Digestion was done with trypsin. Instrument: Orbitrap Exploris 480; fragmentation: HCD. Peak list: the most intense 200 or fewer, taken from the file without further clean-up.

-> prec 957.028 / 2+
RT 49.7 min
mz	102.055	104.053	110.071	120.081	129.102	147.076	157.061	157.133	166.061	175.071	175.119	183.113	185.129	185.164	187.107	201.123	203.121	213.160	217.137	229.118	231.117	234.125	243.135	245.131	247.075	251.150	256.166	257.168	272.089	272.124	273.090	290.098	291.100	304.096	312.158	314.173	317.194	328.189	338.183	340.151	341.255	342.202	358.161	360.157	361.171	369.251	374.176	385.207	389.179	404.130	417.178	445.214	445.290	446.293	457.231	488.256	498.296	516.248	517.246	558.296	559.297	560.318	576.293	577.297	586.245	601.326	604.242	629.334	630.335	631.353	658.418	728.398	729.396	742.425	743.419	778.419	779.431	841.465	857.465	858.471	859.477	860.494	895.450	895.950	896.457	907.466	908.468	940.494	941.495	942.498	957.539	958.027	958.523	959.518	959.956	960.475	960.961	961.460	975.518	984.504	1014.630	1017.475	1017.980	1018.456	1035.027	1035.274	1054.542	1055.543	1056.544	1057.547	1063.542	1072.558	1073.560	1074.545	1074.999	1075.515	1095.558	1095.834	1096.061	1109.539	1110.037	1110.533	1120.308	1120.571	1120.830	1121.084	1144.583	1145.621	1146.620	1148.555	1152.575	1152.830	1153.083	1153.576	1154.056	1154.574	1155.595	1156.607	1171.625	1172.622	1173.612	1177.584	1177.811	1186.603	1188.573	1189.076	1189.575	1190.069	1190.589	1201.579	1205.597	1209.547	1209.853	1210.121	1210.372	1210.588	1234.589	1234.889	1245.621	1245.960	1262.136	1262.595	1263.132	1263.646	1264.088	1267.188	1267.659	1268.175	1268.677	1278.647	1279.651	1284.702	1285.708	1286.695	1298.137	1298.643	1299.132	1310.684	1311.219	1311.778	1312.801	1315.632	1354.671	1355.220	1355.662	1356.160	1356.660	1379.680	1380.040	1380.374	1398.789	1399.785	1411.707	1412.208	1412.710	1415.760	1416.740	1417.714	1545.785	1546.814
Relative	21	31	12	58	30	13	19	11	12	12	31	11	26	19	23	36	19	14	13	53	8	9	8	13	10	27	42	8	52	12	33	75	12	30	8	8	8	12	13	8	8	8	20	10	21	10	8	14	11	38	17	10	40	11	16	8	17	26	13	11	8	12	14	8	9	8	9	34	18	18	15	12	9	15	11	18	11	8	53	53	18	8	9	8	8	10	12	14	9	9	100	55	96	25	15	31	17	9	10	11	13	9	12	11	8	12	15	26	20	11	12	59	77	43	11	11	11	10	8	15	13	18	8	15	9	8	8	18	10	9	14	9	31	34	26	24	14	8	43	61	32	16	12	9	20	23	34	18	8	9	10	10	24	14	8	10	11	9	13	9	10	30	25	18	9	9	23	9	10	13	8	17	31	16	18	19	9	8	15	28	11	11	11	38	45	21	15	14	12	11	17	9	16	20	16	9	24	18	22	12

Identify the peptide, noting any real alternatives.
- ALAIEMLVNTPAIANCIR - very likely, 90%

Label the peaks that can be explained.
[(102.055, "imm E"), (104.053, "imm M"), (157.133, "a2"), (175.119, "y1"), (185.129, "b2"), (256.166, "b3"), (257.168, "b3 13C"), (314.173, "int. AIE"), (341.255, "a4"), (369.251, "b4"), (374.176, "int. IEM"), (445.214, "int. AIEM"), (498.296, "b5"), (576.293, "y5"), (577.297, "y5 13C"), (629.334, "b6"), (630.335, "b6 13C"), (742.425, "b7"), (857.465, "y8"), (858.471, "y8 13C"), (859.477, "y8 13C2"), (1054.542, "y10-H2O"), (1072.558, "y10"), (1073.560, "y10 13C"), (1171.625, "y11"), (1172.622, "y11 13C"), (1284.702, "y12"), (1415.760, "y13")]

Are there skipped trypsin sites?
Zero.

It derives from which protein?
Twitching motility protein (Amuc_0165, B2ULW5), residues 286 to 303.

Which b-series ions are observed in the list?
b2, b3, b4, b5, b6 and b7.